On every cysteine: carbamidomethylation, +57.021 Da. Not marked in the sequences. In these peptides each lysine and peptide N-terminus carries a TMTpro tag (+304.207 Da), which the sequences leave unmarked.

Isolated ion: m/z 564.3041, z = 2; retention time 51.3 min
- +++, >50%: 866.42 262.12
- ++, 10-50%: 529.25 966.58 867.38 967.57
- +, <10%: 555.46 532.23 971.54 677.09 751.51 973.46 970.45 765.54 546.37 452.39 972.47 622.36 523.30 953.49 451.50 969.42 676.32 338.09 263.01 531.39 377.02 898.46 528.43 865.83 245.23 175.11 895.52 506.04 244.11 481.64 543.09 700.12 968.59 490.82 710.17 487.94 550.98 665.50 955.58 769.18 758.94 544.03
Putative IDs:
- FAVEDSR 0.99
Calculated mass: 1126.5943 Da; Mass error: -0.6 ppm; Intensity explained: 58%; Protein match: Tenascin-R (Tnr, Q8BYI9); Organism: Mus musculus; Precursor neutral mass: 1126.594 Da; Order not fixed by the main ion series: none
Peak annotations: 175.11 = y1 | 262.12 = y2 | 377.02 = y3 | 676.32 = y6 | 452.39 = b1 | 523.30 = b2 | 622.36 = b3 | 751.51 = b4 | 866.42 = b5 | 953.49 = b6 | 555.46 = precursor-H2O++ | 867.38 = b5 isotope

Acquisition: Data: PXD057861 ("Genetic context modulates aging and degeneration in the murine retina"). Species sampled: Mus musculus. Conditions of this sample: material: retina; mixed conditions: nine mouse strains at 4, 12 and 18 months, both sexes, plus pooled carrier channel. Protease used: trypsin. The mass spectrometer used was Orbitrap Eclipse, with CID as the fragmentation method. The fragment scans are low resolution (about ±0.5 m/z).